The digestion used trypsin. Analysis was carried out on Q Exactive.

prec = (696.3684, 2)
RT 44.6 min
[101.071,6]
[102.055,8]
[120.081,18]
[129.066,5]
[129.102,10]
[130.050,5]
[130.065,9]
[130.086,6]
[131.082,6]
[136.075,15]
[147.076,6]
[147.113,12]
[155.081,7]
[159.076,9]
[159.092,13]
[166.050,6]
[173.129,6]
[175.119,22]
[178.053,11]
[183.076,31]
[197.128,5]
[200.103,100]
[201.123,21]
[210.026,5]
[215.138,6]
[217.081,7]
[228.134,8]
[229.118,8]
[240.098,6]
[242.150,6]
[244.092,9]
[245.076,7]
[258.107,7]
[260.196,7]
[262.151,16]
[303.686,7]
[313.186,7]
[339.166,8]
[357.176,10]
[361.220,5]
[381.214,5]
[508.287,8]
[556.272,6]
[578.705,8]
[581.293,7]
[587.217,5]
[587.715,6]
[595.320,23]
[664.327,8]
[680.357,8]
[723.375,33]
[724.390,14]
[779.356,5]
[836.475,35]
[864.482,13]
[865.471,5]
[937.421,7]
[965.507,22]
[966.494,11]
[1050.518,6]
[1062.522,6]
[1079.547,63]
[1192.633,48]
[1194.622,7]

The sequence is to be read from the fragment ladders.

From precursor m/z 696.3684 and charge 2+, the neutral mass comes to 1390.722 Da.

y series, read from the C-terminus, beginning at water plus a proton (19.018):
y1 175.119: +156.101 = R
y2 262.151: +87.032 = S
y3 361.220: +99.069 = V
y4 508.287: +147.067 = F
y5 595.320: +87.033 = S
y6 723.375: +128.055 = Q
y8 965.507: +242.132 = tentatively E + L/I, or K + N, order unknown
y9 1079.547: +114.040 = N
y10 1192.633: +113.086 = L/I
Intact peptide (MH+) less the final y ion: 199.10 = tentatively A + Q, order unknown

b series, read from the N-terminus, beginning at a proton (1.007):
b2 200.103: +199.096 = tentatively A + Q, order unknown
b3 313.186: +113.083 = L/I
b5 556.272: +243.086 = tentatively D + Q, or E + N, or G + W, order unknown

The complement of y 965.507 lies 129.04 from b 556.272: E
The complement of y 723.375 lies 113.09 from b 556.272: L/I

The steps fix [199.096]LNELQSFVSR, where a mass stands for residues that they leave open. Mass does not tell L from I, so L stands for either.

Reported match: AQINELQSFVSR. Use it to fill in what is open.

Gap 199.096 -> AQ (199.096)
Peptide mass: 1390.720 Da (calculated).

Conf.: 99%
Explained peaks: 200.103 -> b_2, 1079.547 -> y_9, 1192.633 -> y_10, 723.375 -> y_6, 183.076 -> b_2-NH3, 595.320 -> y_5, 175.119 -> y_1, 965.507 -> y_8, 120.081 -> immonium F, 262.151 -> y_2, 357.176 -> INE internal, 244.092 -> NE internal, 339.166 -> INE-H2O internal, 508.287 -> y_4, 228.134 -> IN internal, 102.055 -> immonium E, 313.186 -> b_3, 101.071 -> immonium Q, 556.272 -> b_5, 242.150 -> QI internal, 1062.522 -> y_9-NH3, 361.220 -> y_3